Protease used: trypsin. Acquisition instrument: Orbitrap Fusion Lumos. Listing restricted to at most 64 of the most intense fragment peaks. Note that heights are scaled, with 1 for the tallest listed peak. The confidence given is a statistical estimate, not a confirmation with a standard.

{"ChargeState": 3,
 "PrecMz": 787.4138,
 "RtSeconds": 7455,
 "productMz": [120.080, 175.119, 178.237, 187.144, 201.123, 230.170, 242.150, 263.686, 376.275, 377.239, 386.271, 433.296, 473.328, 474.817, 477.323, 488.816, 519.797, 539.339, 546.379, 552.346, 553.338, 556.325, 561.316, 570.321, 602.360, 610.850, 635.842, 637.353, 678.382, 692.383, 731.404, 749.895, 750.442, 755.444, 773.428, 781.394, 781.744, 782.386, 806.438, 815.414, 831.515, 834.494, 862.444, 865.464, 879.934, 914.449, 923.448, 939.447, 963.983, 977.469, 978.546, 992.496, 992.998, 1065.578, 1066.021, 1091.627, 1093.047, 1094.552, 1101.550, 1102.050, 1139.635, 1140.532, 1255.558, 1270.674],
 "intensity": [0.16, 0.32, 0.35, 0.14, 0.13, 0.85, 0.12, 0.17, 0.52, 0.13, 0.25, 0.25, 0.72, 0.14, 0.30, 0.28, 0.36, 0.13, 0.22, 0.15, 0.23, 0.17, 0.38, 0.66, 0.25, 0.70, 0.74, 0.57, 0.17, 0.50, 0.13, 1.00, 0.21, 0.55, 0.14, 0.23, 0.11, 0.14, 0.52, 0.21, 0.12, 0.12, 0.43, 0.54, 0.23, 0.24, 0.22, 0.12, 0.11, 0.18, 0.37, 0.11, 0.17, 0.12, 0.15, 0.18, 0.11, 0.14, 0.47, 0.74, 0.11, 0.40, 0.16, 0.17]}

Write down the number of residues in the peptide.
15 residues long.

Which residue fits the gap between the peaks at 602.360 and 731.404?
They sit 129.044 apart, and that matches glutamate (E) (residue mass 129.043).

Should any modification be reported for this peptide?
Yes. Modification list: a TMT 6/10/11-plex tag on the N-terminus and a TMT 6/10/11-plex tag on K2.

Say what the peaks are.
Imm-F = 120.080, y1 = 175.119, tag ion = 230.170, b1 = 377.239, b4++ = 488.816, b5++ = 553.338, y5 = 602.360, b6++ = 610.850, b7++ = 692.383, y6 = 731.404, b8++ = 749.895, b9++ = 815.414, y7 = 862.444, b10++ = 879.934, b11-H2O++ = 914.449, b11++ = 923.448, b12-H2O++ = 963.983, y8 = 977.469, y14++ = 992.496, y14++ isotope = 992.998, y9 = 1140.532, y10 = 1255.558

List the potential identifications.
(+229.16)-FK(+229.16)LEEDYDMESVLQR
Conf.: 99%

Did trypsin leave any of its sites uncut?
1, namely after K2.